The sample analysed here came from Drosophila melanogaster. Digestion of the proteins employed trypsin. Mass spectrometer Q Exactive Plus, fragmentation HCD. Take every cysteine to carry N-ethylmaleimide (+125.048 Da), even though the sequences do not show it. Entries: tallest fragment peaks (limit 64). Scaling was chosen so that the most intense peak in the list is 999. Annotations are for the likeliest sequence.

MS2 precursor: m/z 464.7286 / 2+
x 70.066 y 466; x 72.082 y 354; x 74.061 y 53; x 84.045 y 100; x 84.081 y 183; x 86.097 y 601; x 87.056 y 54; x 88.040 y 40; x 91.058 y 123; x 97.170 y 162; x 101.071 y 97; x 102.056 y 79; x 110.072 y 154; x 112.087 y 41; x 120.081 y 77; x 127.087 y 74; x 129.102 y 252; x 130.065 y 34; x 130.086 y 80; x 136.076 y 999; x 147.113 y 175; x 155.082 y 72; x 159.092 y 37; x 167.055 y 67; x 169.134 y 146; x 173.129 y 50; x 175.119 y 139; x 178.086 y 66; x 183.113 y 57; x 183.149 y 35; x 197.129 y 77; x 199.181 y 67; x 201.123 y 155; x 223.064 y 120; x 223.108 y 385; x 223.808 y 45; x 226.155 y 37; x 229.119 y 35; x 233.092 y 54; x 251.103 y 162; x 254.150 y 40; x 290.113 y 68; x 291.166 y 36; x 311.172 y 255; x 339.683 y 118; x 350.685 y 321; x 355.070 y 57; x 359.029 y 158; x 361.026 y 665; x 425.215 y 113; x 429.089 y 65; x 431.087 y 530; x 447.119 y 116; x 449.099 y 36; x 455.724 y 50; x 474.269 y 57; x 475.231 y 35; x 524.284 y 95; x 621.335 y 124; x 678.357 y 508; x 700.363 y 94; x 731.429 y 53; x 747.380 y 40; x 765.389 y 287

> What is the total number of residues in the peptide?
8 residues.

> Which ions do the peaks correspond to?
  425.215 y3 +SRY
  524.284 y4 +V
  621.335 y5 +P
  311.172 y5++
  678.357 y6 +G
  339.683 y6++
  765.389 y7 +S
  251.103 b2 +YS
  747.380 b7
  233.092 b2-H2O
  290.113 b3-H2O
  223.108 a2
  455.724 precursor-H2O++
  127.087 internal GP-CO
  155.082 internal GP
  169.134 internal PV-CO
  197.129 internal PV
  254.150 internal GPV
  70.066 imm P
  72.082 imm V
  112.087 imm R-NH3
  136.076 imm Y

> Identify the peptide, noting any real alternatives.
* YSGPVSRY 0.99

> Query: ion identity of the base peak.
The ion imm Y accounts for m/z 136.076: the immonium ion of tyrosine.